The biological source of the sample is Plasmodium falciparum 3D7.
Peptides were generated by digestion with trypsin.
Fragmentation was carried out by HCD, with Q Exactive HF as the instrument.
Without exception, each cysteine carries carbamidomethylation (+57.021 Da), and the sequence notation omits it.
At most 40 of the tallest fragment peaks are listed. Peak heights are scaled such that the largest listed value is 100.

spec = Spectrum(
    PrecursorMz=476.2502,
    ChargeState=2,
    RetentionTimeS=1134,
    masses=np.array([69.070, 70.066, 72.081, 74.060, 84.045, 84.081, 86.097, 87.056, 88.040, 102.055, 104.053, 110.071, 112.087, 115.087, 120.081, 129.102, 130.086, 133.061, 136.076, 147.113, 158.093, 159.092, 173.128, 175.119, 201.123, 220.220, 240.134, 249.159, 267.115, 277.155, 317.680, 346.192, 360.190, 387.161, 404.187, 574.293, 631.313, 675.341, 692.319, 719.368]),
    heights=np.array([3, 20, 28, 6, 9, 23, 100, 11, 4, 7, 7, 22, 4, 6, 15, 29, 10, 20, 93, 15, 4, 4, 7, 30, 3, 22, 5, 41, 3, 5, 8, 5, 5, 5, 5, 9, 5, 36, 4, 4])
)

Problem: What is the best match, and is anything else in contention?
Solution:
1. YITGINDR	95%

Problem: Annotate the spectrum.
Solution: y1 (175.119) | y3 (404.187) | y5 (574.293) | y6 (675.341) | b2 (277.155) | y1-NH3 (158.093) | y3-NH3 (387.161) | b3-H2O (360.190) | a2 (249.159) | immonium T (74.060) | immonium L/I (86.097) | immonium N (87.056) | immonium D (88.040) | immonium R-NH3 (112.087) | immonium Y (136.076)

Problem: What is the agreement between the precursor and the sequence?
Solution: The error is +3.9 ppm, given a calculated m/z of 476.2483.

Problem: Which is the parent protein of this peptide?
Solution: NOT family protein, putative (PF3D7_1417200, Q8ILS4), residues 1356 to 1363.

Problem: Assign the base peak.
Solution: What appears at m/z 86.097 is immonium L/I, namely the immonium ion of leucine or isoleucine.

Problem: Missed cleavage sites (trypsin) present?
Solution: None present.